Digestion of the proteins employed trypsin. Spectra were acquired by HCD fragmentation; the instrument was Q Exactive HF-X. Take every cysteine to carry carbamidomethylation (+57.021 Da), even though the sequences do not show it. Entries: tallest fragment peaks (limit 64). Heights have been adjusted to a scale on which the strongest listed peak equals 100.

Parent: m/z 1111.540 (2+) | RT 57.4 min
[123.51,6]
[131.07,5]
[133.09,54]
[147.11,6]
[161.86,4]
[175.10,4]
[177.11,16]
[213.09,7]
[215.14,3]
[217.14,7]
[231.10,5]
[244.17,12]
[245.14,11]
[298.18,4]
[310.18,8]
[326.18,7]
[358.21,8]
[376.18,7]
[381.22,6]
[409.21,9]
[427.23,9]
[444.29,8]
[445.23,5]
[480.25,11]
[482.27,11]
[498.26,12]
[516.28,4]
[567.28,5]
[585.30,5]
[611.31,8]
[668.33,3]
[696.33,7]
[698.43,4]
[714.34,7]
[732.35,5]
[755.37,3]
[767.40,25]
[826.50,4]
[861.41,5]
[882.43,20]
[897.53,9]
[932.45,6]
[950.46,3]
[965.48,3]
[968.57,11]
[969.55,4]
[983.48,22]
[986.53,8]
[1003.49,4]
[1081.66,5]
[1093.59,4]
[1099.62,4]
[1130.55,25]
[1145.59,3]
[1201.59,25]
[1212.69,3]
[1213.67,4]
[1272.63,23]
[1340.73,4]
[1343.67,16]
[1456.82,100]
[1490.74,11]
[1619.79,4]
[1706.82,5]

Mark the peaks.
147.11 = y1 +K, 310.18 = y2 +Y, 381.22 = y3 +A, 482.27 = y4 +T, 611.31 = y5 +E, 767.40 = y7 +GV, 882.43 = y8 +N(+0.98), 983.48 = y9 +T, 1130.55 = y10 +F, 1201.59 = y11 +A, 1272.63 = y12 +A, 1343.67 = y13 +A, 1490.74 = y14 +F, 1619.79 = y15 +E, 1706.82 = y16 +S, 231.10 = b2 +ET, 445.23 = b4 +LT, 516.28 = b5 +A, 732.35 = b7 +SE, 950.46 = b9 +FA, 213.09 = b2-H2O, 326.18 = b3-H2O, 427.23 = b4-H2O, 498.26 = b5-H2O, 585.30 = b6-H2O, 714.34 = b7-H2O, 861.41 = b8-H2O, 932.45 = b9-H2O, 1003.49 = b10-H2O, 215.14 = TL internal

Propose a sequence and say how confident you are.
ETLTASEFAAAFTN(+0.98)GVETAYK
How sure: very strong